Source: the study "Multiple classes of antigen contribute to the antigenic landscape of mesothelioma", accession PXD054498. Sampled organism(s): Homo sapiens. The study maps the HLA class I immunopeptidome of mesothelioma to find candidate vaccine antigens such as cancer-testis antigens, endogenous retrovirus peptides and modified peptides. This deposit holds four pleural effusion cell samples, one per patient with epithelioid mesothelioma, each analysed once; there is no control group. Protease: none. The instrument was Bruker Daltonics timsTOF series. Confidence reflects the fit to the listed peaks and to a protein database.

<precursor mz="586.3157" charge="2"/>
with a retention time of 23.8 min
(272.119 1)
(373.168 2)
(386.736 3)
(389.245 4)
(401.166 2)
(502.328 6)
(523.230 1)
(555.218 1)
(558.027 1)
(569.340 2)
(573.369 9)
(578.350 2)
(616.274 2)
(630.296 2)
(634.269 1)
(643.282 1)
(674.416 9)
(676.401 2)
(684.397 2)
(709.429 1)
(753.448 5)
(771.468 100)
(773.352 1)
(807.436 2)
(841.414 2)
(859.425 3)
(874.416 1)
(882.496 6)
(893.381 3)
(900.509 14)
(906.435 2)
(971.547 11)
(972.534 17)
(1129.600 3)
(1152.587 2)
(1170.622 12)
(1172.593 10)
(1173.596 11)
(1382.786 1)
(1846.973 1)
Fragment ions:
y3 +LTR 389.25
y4 +L 502.33
y5 +A 573.37
y6 +T 674.42
y7 +P 771.47
y8 +E 900.51
y9 +A 971.55
b3 +EAA 272.12
b4 +E 401.17
y8-H2O 882.50
a4 373.17
Proposed peptide: EAAEPTALLTR
Assignment confidence: high
Modifications: none
Calculated monoisotopic mass: 1170.6245 Da
Precursor error: -6.5 ppm
Bonds covered: 7 of 10
Source protein: Oxysterols receptor LXR-alpha (NR1H3, Q13133)
Position in protein: 59-69
Neutral mass: 1170.617 Da
Order not fixed by the main ion series: E1-A2, L9-R11